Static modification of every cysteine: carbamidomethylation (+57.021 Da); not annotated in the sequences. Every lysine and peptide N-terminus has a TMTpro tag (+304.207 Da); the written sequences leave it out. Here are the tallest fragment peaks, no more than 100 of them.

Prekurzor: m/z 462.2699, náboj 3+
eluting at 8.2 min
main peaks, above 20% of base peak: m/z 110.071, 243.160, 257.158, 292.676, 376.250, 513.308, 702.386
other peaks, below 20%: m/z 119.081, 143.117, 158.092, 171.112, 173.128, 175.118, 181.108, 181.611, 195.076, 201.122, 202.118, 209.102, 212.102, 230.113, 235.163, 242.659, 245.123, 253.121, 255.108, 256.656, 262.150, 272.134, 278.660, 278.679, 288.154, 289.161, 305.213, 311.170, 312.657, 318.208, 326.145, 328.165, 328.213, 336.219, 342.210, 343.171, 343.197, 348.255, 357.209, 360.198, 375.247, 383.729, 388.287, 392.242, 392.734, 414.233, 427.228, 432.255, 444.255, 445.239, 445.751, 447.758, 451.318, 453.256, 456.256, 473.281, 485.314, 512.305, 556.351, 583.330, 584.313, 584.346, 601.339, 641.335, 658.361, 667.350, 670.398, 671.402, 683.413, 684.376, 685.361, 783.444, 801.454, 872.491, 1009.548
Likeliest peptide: AHAVELERR
Confidence in the match: 0.70
Alternative assignments: none found
Precursor neutral mass: 1383.788 Da
Peak labels: {"110.071": "imm(H)", "143.117": "int AV-CO", "158.092": "y1-NH3", "171.112": "int AV", "175.118": "y1", "181.108": "int HA-CO", "209.102": "int HA", "257.158": "b2++", "278.660": "y4-NH3++", "292.676": "b3++", "305.213": "whole tag", "342.210": "b4++", "348.255": "a1", "376.250": "b1", "485.314": "a2", "513.308": "b2", "556.351": "a3", "584.346": "b3", "683.413": "b4", "684.376": "y5-H2O", "685.361": "y5-NH3", "702.386": "y5", "783.444": "y6-H2O", "801.454": "y6", "872.491": "y7", "1009.548": "y8"}

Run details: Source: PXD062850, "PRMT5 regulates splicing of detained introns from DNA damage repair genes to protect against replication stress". The biological material was derived from Homo sapiens. Sample conditions: material: Merkel cell carcinoma cells. Digested with trypsin. Acquisition details: instrument Orbitrap Eclipse, fragmentation HCD.